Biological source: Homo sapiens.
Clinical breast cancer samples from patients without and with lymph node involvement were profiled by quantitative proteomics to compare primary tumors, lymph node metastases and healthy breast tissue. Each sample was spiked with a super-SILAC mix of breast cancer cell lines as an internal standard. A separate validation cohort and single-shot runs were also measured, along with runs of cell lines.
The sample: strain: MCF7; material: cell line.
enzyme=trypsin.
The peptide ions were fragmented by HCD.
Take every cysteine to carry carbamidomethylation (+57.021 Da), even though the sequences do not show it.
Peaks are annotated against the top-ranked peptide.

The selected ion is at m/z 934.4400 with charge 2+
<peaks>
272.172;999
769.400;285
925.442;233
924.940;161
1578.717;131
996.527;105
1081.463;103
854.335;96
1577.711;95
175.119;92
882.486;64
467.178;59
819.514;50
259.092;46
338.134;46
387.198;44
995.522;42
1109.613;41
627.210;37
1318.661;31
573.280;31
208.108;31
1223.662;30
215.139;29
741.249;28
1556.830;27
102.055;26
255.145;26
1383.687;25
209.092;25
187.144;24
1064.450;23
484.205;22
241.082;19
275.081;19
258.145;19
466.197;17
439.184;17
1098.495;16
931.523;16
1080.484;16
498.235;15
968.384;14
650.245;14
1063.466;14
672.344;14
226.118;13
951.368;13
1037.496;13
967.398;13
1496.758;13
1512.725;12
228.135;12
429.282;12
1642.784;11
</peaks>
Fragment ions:
mz,ion
102.055,imm. E
175.119,y1
208.108,b2-H2O
209.092,b2-NH3
226.118,b2
228.135,internal NL
241.082,internal EE-H2O
255.145,y2-NH3
259.092,internal EE
272.172,y2
275.081,internal CN
338.134,b3-NH3
387.198,y3
466.197,b4-H2O
467.178,b4-NH3
484.205,b4
498.235,internal PVWD
573.280,y4
627.210,b5-NH3
672.344,y5
741.249,b6-NH3
769.400,y6
854.335,b7-NH3
882.486,y7
924.940,prec-H2O 2+
925.442,prec-NH3 2+
967.398,b8-H2O
968.384,b8-NH3
996.527,y8
1080.484,b9-H2O
1081.463,b9-NH3
1098.495,b9
1109.613,y9
1223.662,y10
1383.687,y11
1512.725,y12
1577.711,b13-H2O
1578.717,b13-H2O M+1
First choice: QPEECNLNLPVWDPR at M+1 [90%]
Chemical formula: C81H123N23O26S
Protein: Poly(A) polymerase alpha (PAPOLA, P51003)
Protein's organism: Homo sapiens
Measured neutral mass: 1866.865 Da (M+1 peak)